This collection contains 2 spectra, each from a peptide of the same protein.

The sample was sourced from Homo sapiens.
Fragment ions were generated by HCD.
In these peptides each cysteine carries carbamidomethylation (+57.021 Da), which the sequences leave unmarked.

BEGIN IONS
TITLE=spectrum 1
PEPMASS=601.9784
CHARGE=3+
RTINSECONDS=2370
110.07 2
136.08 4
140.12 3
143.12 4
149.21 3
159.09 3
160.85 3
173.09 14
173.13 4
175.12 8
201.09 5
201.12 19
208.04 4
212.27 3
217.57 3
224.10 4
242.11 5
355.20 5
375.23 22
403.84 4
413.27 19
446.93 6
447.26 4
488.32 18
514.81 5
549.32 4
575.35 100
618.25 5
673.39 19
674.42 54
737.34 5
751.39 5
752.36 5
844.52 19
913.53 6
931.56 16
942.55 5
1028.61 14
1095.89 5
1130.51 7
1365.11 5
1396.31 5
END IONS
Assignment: AENGYGPSPSGLVSITVR (near certain)
Peak identities: {"175.12": "y1", "375.23": "y3", "488.32": "y4", "575.35": "y5", "674.42": "y6", "844.52": "y8", "931.56": "y9", "1028.61": "y10", "514.81": "y10^2+", "201.09": "b2", "1130.51": "b12", "549.32": "y11-H2O^2+", "173.09": "a2", "173.13": "int. SI-CO", "201.12": "int. SI", "224.10": "int. GPS-H2O", "242.11": "int. GPS", "355.20": "int. PSGL", "136.08": "immonium Y"}

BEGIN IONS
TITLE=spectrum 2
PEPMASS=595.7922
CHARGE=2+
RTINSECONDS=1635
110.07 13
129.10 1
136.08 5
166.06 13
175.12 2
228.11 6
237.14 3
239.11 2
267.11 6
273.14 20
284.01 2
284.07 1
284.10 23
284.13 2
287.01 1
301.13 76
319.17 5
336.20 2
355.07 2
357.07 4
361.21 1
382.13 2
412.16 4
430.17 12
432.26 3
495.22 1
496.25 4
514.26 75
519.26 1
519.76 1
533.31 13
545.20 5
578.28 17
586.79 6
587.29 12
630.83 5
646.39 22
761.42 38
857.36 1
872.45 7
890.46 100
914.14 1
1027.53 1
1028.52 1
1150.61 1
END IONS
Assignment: YHEDITLGSR (near certain)
Peak identities: {"175.12": "y1", "319.17": "y3", "432.26": "y4", "533.31": "y5", "646.39": "y6", "761.42": "y7", "890.46": "y8", "514.26": "y9^2+", "301.13": "b2", "430.17": "b3", "545.20": "b4", "872.45": "y8-H2O", "412.16": "b3-H2O", "273.14": "a2", "586.79": "precursor-H2O^2+", "587.29": "precursor-NH3^2+", "239.11": "int. HE-CO", "267.11": "int. HE", "382.13": "int. HED", "495.22": "int. HEDI", "110.07": "immonium H", "136.08": "immonium Y"}

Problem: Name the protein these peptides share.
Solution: Fc receptor-like protein 1 (FCRL1, Q96LA6).

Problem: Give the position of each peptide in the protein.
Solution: AENGYGPSPSGLVSITVR (185-202), YHEDITLGSR (243-252).

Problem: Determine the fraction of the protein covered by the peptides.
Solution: The protein has 429 residues and they cover 28 of them (7%).